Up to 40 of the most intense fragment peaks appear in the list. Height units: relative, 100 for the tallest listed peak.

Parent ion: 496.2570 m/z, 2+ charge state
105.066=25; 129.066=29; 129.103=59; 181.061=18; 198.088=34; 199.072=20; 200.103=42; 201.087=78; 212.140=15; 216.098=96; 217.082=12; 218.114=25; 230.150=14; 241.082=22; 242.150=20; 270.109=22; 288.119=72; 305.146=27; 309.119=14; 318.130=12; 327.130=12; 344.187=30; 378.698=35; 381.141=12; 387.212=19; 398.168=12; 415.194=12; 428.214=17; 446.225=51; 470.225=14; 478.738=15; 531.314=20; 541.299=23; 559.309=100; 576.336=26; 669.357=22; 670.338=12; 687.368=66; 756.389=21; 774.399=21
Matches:
1) KTSEIQSQA [very high]
Formula: C40H70N12O17; Theoretical neutral mass: 990.4982 Da; Precursor error: +1.3 ppm; Intensity explained: 75%; Backbone bonds with an ion: 5 of 8; Protein: Apolipoprotein A-II (Apoa2, P09813); Position in protein: 53-61; Precursor neutral mass: 990.499 Da
Marked peaks: [(198.088, "int. QS-H2O"), (199.072, "int. SE-H2O"), (200.103, "y2-H2O"), (201.087, "y2-NH3"), (212.140, "b2-H2O"), (216.098, "int. QS"), (217.082, "int. SE"), (218.114, "y2"), (230.150, "b2"), (242.150, "int. IQ"), (288.119, "y3-NH3"), (305.146, "y3"), (318.130, "int. TSE"), (344.187, "b6^2"), (378.698, "b7-H2O^2"), (415.194, "y4-H2O"), (428.214, "b4-H2O"), (446.225, "b4"), (531.314, "a5"), (541.299, "b5-H2O"), (559.309, "b5"), (669.357, "b6-H2O"), (670.338, "b6-NH3"), (687.368, "b6"), (756.389, "b7-H2O"), (774.399, "b7")]

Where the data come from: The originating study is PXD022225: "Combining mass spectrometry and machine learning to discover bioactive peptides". This one is from Mus musculus. Enzyme: none (no digestion step). The spectra were recorded with HCD fragmentation.